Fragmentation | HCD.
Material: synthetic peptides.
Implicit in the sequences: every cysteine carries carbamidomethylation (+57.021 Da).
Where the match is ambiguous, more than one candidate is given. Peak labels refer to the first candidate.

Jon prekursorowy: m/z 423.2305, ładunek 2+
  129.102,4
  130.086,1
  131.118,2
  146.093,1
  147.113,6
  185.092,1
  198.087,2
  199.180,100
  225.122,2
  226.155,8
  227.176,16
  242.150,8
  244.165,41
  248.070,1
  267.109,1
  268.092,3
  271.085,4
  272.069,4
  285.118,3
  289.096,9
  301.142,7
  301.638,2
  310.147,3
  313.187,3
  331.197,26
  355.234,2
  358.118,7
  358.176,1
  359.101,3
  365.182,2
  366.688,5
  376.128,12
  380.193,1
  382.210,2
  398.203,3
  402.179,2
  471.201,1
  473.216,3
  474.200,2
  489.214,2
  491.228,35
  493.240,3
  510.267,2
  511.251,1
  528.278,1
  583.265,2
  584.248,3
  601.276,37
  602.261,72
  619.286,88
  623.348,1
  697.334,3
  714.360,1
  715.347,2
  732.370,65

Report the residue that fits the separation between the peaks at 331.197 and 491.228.
Here the gap is 160.031, a match for cysteine (C) with carbamidomethylation with its residue mass of 160.031.

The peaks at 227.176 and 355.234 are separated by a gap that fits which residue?
The observed gap, 128.058, agrees with the residue mass of glutamine (Q), 128.059.

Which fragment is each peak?
147.11 is y1 +K; 244.17 is y2 +P; 331.20 is y3 +S; 491.23 is y4 +C; 619.29 is y5 +Q; 310.15 is y5++; 732.37 is y6 +L; 366.69 is y6++; 227.18 is b2 +LL; 355.23 is b3 +Q; 129.10 is y1-H2O; 130.09 is y1-NH3; 226.16 is y2-H2O; 313.19 is y3-H2O; 473.22 is y4-H2O; 474.20 is y4-NH3; 601.28 is y5-H2O; 602.26 is y5-NH3; 301.14 is y5-H2O++; 714.36 is y6-H2O; 715.35 is y6-NH3; 358.18 is y6-NH3++; 199.18 is a2; 185.09 is SP internal; 242.15 is LQ internal; 248.07 is CS internal; 289.10 is QC internal; 358.12 is QCS-H2O internal; 376.13 is QCS internal; 402.18 is LQC internal; 489.21 is LQCS internal

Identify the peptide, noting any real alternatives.
LLQCSPK
Confidence: 99%
Alternatives: none

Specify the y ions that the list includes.
y1, y2, y3, y4, y5 and y6.

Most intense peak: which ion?
Identity of m/z 199.180: a2 - the first 2 residues (LL), charge 1+, minus CO.

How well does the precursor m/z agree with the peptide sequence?
m/z (calc) = 423.2311; error = -1.4 ppm.